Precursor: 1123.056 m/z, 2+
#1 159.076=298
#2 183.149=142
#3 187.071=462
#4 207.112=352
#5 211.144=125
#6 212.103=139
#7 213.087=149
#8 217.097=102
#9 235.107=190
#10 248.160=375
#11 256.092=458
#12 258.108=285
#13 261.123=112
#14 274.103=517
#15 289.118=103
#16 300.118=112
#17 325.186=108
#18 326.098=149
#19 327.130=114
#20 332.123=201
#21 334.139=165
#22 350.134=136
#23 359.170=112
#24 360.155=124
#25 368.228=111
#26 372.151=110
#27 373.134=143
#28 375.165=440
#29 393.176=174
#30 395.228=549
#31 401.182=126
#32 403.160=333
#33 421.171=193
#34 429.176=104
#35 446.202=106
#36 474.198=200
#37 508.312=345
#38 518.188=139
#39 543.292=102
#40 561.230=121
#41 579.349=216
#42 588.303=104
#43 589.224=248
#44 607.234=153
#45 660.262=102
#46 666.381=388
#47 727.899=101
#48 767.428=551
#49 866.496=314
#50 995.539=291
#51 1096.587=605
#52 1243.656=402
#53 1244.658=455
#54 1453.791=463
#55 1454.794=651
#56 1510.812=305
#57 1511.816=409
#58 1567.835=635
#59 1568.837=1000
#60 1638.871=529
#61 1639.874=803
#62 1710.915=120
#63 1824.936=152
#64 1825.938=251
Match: ADSFN[+0.9840]AAGGPLFTEVTSALFTK [0.95]
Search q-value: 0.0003
Protein match: Pyruvate flavodoxin/ferredoxin oxidoreductase domain protein (Cthe_2392, A3DI15)
Observed mass: 2244.097 Da
Order taken from the database: A1-D2, N5-A6, P10-L11, T21-K22
Peaks accounted for:
159.076,a(2)
183.149,int. PL-CO
187.071,b(2)
207.112,int. SF-CO
211.144,int. PL
212.103,int. GGP
217.097,int. SF-H2O
235.107,int. SF
248.160,y(2)
256.092,b(3)-H2O
258.108,int. N[+0.9840]AA
274.103,b(3)
325.186,int. GGPL
332.123,int. DSF-H2O
334.139,int. FN[+0.9840]A
350.134,int. DSF
393.176,a(4)
395.228,y(3)
403.160,b(4)-H2O
421.171,b(4)
508.312,y(4)
518.188,b(5)-H2O
579.349,y(5)
588.303,int. PLFTE
589.224,b(6)-H2O
607.234,b(6)
660.262,b(7)-H2O
666.381,y(6)
767.428,y(7)
866.496,y(8)
995.539,y(9)
1096.587,y(10)
1243.656,y(11)
1244.658,y(11) iso1
1453.791,y(13)
1454.794,y(13) iso1
1510.812,y(14)
1511.816,y(14) iso1
1567.835,y(15)
1568.837,y(15) iso1
1638.871,y(16)
1639.874,y(16) iso1
1824.936,y(18)
1825.938,y(18) iso1

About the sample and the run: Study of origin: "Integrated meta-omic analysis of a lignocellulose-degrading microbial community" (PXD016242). Sample conditions: organism: SEM1b microbial consortium (Ruminiclostridium thermocellum, Coprothermobacter proteolyticus, Methanothermobacter thermautotrophicus and others); material: cells from culture; medium: spruce cellulose medium; time: 18 h. Digest: trypsin. The instrument in this experiment was Q Exactive; ions were fragmented by HCD.